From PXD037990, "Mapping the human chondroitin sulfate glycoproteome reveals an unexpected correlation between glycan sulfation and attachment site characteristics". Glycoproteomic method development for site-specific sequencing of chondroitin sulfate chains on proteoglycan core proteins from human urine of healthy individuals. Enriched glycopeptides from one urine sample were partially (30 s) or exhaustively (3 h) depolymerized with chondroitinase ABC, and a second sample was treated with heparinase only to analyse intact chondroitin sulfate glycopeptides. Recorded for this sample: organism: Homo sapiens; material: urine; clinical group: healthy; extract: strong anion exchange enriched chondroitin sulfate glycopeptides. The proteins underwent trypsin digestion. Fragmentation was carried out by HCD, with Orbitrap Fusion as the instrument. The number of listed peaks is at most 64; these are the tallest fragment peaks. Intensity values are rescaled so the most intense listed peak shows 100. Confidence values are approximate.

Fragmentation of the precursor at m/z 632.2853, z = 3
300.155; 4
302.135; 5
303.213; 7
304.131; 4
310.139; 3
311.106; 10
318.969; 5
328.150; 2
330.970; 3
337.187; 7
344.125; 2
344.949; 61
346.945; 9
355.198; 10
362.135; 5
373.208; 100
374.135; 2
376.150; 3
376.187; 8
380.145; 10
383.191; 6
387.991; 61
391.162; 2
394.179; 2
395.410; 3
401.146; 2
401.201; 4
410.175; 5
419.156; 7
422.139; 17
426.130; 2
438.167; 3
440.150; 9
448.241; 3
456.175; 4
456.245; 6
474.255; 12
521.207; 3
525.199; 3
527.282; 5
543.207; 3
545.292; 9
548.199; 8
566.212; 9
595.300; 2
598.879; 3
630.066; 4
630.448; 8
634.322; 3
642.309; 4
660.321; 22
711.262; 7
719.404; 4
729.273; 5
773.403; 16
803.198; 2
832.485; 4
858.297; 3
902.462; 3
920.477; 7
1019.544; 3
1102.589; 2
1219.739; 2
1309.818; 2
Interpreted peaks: internal LDA at 300.16; internal TPE-H2O at 310.14; internal YM[Oxidation] at 311.11; internal TPE at 328.15; y3-H2O+ at 355.20; internal SYE-H2O at 362.14; y3+ at 373.21; internal FLD at 376.19; internal SYE at 380.15; internal M[Oxidation]VF at 394.18; internal LDAT at 401.20; internal YM[Oxidation]V at 410.18; b4-H2O+ at 419.16; internal EYM[Oxidation]-H2O at 422.14; internal YEY-H2O at 438.17; internal EYM[Oxidation] at 440.15; internal YEY at 456.18; y4-H2O+ at 456.25; y4+ at 474.26; y5-H2O+ at 527.28; internal SYEY at 543.21; y5+ at 545.29; b5-H2O+ at 548.20; b5+ at 566.21; y6-H2O+ at 642.31; y6+ at 660.32; b6-H2O+ at 711.26; b6+ at 729.27; y7+ at 773.40; b7-H2O+ at 858.30; y8-H2O+ at 902.46; y8+ at 920.48; y9+ at 1019.54
Likeliest peptide: DASYEYM[Oxidation]VFLDATPEK (high)
PTMs: oxidation on M7 | Molecular formula: C85H123N17O30S | Calculated mass: 1893.8342 Da | Explained intensity: 58% | Bonds covered: 9 of 15 | Observed mass: 1893.834 Da | Order not fixed by the main ion series: D1-E5, P14-K16